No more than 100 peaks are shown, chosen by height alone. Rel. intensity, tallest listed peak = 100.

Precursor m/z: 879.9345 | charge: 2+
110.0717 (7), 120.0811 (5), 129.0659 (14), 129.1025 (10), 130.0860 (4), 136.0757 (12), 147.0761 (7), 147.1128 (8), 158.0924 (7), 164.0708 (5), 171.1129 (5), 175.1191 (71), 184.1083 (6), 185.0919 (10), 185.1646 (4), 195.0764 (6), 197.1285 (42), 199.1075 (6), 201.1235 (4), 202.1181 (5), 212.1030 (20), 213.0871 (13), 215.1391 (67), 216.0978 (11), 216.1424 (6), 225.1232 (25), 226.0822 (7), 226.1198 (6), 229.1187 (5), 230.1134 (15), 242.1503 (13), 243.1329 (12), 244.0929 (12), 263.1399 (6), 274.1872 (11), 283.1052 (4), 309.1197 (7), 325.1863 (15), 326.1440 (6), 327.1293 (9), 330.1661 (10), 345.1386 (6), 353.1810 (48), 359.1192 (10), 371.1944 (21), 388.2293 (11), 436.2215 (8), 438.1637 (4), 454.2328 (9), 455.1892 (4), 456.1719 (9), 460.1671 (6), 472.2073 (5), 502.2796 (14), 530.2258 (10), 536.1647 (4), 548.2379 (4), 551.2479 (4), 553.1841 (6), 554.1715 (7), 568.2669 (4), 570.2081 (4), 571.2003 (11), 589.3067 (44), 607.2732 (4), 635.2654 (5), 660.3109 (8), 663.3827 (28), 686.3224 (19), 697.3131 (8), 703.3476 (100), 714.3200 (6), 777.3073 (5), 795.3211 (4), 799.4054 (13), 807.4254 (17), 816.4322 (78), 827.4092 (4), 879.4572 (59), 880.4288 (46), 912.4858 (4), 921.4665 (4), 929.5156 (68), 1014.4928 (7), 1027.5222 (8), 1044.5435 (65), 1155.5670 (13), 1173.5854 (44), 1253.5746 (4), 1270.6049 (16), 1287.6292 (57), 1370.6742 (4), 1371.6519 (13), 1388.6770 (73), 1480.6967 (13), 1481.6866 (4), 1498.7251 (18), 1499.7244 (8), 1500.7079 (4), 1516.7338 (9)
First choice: EIQTNEDLLNSNNVR [secure]
Modifications: none | Calculated mass: 1757.8544 Da | Mass error: +0.0 ppm | Matched intensity: 66% | Backbone bonds with an ion: 12 of 14 | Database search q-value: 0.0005 | Residues the ladder does not order: E1-I2, S11-N12
Peak annotations: 158.0924 = y(1)-NH3; 175.1191 = y(1); 201.1235 = internal DL-CO; 202.1181 = internal QT-CO; 212.1030 = internal QT-H2O; 215.1391 = a(2); 216.0978 = internal TN; 216.1424 = a(2)+i; 225.1232 = b(2)-H2O; 226.0822 = internal NE-H2O; 229.1187 = internal DL; 230.1134 = internal QT; 242.1503 = internal IQ; 243.1329 = b(2); 244.0929 = internal NE; 274.1872 = y(2); 327.1293 = internal TNE-H2O; 345.1386 = internal TNE; 353.1810 = b(3)-H2O; 359.1192 = internal NED; 371.1944 = b(3); 388.2293 = y(3); 454.2328 = b(4)-H2O; 460.1671 = internal TNED; 472.2073 = internal NEDL; 568.2669 = b(5)-H2O; 589.3067 = y(5); 686.3224 = y(6)-NH3; 697.3131 = b(6)-H2O; 703.3476 = y(6); 799.4054 = y(7)-NH3; 816.4322 = y(7); 912.4858 = y(8)-NH3; 929.5156 = y(8); 1027.5222 = y(9)-NH3; 1044.5435 = y(9); 1155.5670 = y(10)-H2O; 1173.5854 = y(10); 1270.6049 = y(11)-NH3; 1287.6292 = y(11); 1370.6742 = y(12)-H2O; 1388.6770 = y(12); 1498.7251 = y(13)-H2O; 1499.7244 = y(13)-H2O+i; 1516.7338 = y(13)

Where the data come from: The study covers Spodoptera frugiperda and Trichoplusia ni. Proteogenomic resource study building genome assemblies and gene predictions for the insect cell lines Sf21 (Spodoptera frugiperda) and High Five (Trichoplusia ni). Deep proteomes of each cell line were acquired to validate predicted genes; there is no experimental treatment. Sample conditions: strain: Sf21; material: cells; extract: tryptic peptides, high pH reversed-phase prefractionated; method: MaxQuant Andromeda peak list, HCD FTMS. Proteins were proteolysed with trypsin. Peaks come from MaxQuant's processed lists, in which most multiply charged fragments are given as 1+.